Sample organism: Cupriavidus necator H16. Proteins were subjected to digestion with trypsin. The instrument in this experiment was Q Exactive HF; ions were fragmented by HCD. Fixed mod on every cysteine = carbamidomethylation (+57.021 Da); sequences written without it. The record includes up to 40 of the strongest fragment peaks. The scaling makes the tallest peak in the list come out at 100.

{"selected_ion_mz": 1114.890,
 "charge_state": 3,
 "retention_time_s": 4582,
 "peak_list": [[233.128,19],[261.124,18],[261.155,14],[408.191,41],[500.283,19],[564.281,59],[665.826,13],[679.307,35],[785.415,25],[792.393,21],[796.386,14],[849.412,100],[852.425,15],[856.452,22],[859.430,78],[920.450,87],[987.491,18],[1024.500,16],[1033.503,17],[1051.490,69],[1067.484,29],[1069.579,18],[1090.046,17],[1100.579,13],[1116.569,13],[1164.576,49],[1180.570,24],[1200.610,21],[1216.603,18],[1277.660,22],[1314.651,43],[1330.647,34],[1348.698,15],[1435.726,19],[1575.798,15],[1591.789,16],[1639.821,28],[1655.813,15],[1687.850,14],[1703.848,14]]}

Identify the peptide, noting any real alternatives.
IETRFPDPLM[Oxidation]NPYLGFSALLMAGLDGVM[Oxidation]NK (confident, 99%)

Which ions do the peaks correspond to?
int(PY-CO) = 233.128, int(PY) = 261.124, y2+ = 261.155, y3+ = 408.191, b4+ = 500.283, y5+ = 564.281, b11++ = 665.826, y6+ = 679.307, y8-CH4SO+ = 785.415, y7+ = 792.393, y8+ = 849.412, b14++ = 852.425, y9-CH4SO+ = 856.452, b7+ = 859.430, y9+ = 920.450, y10-CH4SO+ = 987.491, b18-H2O++ = 1024.500, b18++ = 1033.503, y10+ = 1051.490, b19++ = 1090.046, y11-CH4SO+ = 1100.579, y11+ = 1164.576, b10+ = 1216.603, y12+ = 1277.660, b11+ = 1330.647, y13+ = 1348.698, y14+ = 1435.726, y16+ = 1639.821, b14+ = 1703.848

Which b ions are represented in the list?
b4, b7, b10, b11, b14, b18 and b19.

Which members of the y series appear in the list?
y2, y3, y5, y6, y7, y8, y9, y10, y11, y12, y13, y14 and y16.

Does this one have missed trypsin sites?
Cleavage was missed after R4, for a total of 1.

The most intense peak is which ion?
The ion y8+ accounts for m/z 849.412: the last 8 residues (GLDGVMNK), charge 1+.